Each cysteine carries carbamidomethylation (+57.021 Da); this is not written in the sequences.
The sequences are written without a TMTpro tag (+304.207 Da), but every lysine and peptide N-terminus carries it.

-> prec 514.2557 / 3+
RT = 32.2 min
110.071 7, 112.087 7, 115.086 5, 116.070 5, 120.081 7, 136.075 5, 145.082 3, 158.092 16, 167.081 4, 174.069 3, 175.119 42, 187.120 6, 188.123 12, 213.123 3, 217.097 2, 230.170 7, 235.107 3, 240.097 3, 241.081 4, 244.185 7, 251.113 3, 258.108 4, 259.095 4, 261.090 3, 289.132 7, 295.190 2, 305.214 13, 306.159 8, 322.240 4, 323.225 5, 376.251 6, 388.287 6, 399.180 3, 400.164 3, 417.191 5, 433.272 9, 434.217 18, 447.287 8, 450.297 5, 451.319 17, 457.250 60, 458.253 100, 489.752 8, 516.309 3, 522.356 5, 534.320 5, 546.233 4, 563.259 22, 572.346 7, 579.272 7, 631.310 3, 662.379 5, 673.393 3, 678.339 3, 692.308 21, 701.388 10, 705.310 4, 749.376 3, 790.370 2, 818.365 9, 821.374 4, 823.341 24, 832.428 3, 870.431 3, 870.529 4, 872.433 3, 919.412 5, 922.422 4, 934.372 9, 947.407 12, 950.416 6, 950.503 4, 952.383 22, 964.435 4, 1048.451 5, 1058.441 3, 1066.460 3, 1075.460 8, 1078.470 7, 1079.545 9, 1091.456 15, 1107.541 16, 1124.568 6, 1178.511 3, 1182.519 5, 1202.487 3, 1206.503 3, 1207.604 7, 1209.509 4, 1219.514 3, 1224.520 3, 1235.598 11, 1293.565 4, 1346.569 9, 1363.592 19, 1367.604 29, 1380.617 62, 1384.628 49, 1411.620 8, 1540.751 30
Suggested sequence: QREMEEQMR (prob. 99%)
Chemical formula: C55[13C]7H106N18[15N]2O21S2
Monoisotopic mass: 1539.7458 Da
Protein match: Splicing factor, proline- and glutamine-rich (Sfpq, Q8VIJ6)
Protein's organism: Mus musculus
Order taken from the database: none
Explained peaks:
y1	175.12
y2	306.16
y3	434.22
y4	563.26
y5	692.31
y6	823.34
y7	952.38
b1	433.27
b2²⁺	295.19
b5²⁺	489.75
b6	1107.54
b7	1235.60
y1-NH3	158.09
y2-NH3	289.13
y3-NH3	417.19
y4-NH3	546.23
y7-H2O	934.37
y8-NH3	1091.46
b2-NH3	572.35
b3-NH3	701.39
b4-NH3	832.43
a6	1079.55
a7	1207.60
precursor	1540.75
Imm-R-NH3	112.09
cleaved tag	305.21

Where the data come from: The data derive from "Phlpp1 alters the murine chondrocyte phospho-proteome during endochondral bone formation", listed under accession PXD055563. Sample from Mus musculus. Experimental condition: material: chondrocytes; extract: total protein (unenriched); fraction: 11. Protease for the digest: trypsin. Acquired on Orbitrap Fusion Lumos.